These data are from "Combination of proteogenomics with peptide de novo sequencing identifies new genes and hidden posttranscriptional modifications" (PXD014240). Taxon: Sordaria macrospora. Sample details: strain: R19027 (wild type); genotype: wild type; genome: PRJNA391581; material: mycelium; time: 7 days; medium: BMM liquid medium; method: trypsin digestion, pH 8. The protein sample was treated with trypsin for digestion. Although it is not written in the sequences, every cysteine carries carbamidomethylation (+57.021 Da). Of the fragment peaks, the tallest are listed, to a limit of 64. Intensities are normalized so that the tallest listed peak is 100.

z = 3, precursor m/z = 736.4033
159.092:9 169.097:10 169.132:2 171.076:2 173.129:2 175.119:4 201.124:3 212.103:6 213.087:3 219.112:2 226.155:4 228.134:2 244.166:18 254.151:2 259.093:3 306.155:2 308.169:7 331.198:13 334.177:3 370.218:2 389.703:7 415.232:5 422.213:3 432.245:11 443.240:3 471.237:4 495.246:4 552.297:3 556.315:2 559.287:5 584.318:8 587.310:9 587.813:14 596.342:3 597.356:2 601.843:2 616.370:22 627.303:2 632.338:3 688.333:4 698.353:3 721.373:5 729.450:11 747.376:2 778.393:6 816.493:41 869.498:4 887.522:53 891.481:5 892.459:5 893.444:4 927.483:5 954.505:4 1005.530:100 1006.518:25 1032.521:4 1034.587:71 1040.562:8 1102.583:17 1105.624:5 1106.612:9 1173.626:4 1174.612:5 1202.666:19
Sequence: IGHYLHGLNPAFASLLATSPK
Conf.: 0.99
Mods: none | Molecular formula: C103H159N27O27 | Cleavages seen: 16 of 20 | Neutral mass: 2206.188 Da | Order taken from the database: I1-H3, L16-A17, P20-K21
Marked peaks:
169.10,int(PA)
173.13,int(SL-CO)
201.12,int(SL)
212.10,int(NP)
219.11,int(AF)
226.16,y2-H2O
228.13,int(LN)
244.17,y2
308.17,b3
331.20,y3
389.70,b7^2
422.21,int(HGLN)
432.25,y4
443.24,a4
471.24,b4
584.32,b5
587.31,b11^2
601.84,y12^2
616.37,y6
721.37,b6
729.45,y7
778.39,b7
816.49,y8
869.50,y9-H2O
887.52,y9
891.48,b8
1005.53,b9
1034.59,y10
1102.58,b10
1105.62,y11
1173.63,b11
1202.67,y12